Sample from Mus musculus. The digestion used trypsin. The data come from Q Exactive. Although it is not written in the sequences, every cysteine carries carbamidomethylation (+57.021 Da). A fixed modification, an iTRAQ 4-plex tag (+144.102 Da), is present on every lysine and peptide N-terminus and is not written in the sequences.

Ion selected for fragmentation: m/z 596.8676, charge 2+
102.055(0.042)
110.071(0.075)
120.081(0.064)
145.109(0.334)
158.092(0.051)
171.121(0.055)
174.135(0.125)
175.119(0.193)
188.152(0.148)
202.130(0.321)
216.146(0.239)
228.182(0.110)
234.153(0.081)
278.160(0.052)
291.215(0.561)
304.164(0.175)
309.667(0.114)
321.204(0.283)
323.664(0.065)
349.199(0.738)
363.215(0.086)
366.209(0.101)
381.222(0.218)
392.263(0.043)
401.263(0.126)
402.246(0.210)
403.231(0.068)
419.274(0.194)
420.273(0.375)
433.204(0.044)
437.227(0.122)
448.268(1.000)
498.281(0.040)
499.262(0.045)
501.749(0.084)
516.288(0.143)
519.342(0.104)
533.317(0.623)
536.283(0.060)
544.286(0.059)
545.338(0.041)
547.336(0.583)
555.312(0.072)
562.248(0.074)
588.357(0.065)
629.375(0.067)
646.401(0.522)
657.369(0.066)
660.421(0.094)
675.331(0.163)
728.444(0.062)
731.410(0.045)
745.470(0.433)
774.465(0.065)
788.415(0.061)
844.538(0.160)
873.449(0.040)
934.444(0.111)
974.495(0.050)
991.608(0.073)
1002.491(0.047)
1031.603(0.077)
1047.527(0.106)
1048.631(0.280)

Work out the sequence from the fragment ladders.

Charge 2+ and m/z 596.8676 put the neutral mass of the precursor at 1191.721 Da.

Series: y; read from: C-terminus; start: water plus a proton (19.018):
y1 291.215: +272.197 = K(+144.10)
y2 419.274: +128.059 = Q
y3 533.317: +114.043 = N
y4 646.401: +113.084 = L/I
y5 745.470: +99.069 = V
y6 844.538: +99.068 = V
y7 991.608: +147.070 = F
Subtracting the last y ion from MH+: 201.12 = G with the terminal +144.10

We read the b series from the N-terminus, starting from a proton (1.007):
b1 202.130: +201.123 = G with the terminal +144.10
b2 349.199: +147.069 = F
b3 448.268: +99.069 = V
b4 547.336: +99.068 = V
b5 660.421: +113.085 = L/I
b6 774.465: +114.044 = N
From the final b ion to the full peptide (MH+, water subtracted): 400.25 = possibly K(+144.10) + Q

matched_peptide = GFVVINQK; calculated_mass = 1191.722 Da. The masses do not tell L from I, so that choice is not read from the ladders.

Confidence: 0.99
What each peak is:
b3	448.268
b2	349.199
y3	533.317
b4	547.336
y1	291.215
y4	646.401
y5	745.470
a3	420.273
intact tag	145.109
b1	202.130
a2	321.204
y2-NH3	402.246
y2	419.274
y6	844.538
y3-NH3	516.288
y2-H2O	401.263
a1	174.135
a4	519.342
b5	660.421
y7	991.608
y4-NH3	629.375
prec-NH3^2+	588.357
b6	774.465
Imm-F	120.081
y5-NH3	728.444